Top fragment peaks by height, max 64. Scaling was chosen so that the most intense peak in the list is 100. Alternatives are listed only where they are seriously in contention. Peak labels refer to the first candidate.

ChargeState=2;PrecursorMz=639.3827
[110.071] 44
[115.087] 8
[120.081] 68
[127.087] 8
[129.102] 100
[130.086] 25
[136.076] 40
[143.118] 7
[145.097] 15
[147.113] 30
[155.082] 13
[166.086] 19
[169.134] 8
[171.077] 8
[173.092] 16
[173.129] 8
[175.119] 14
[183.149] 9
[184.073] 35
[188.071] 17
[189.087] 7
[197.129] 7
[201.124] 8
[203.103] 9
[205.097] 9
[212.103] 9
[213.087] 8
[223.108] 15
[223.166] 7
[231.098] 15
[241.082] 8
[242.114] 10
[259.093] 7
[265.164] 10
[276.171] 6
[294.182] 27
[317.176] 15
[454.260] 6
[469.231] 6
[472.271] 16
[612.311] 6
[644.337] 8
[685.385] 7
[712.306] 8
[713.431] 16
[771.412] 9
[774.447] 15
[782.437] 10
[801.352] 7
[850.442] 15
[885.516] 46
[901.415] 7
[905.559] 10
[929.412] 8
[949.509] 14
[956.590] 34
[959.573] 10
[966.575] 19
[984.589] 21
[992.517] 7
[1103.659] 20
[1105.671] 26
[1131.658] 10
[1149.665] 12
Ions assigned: [(147.11, "y1 +K"), (294.18, "y2 +F"), (905.56, "y7"), (1105.67, "y9 +SI"), (173.09, "b2 +AT"), (644.34, "b6"), (885.52, "b8 +LK"), (984.59, "b9 +V"), (1131.66, "b10 +F"), (129.10, "y1-H2O"), (130.09, "y1-NH3"), (276.17, "y2-H2O"), (155.08, "b2-H2O"), (242.11, "b3-H2O"), (966.58, "b9-H2O"), (145.10, "a2"), (956.59, "a9"), (1103.66, "a10"), (120.08, "immonium F")]
Candidate sequences:
#1 ATSIDRLKVFK (0.99)
Modified residues: none
Chemical formula: C58H100N16O16
Calculated mass: 1276.7503 Da
Precursor error: +0.4 ppm
Explained intensity: 48%
Organism: Homo sapiens
Order taken from the database: A1-T2, S3-I4, D5-R6, L7-K8

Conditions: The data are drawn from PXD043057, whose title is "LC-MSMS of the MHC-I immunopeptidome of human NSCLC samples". The sample comes from Homo sapiens. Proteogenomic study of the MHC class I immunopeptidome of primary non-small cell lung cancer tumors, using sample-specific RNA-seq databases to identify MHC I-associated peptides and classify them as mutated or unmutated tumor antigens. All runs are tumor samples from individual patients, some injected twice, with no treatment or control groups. Experimental condition: material: lung tumor tissue; clinical group: non-small cell lung carcinoma; extract: MHC class I immunoprecipitation (W6/32), eluted peptides. Digestion enzyme: none used. Data were collected on orbitrap.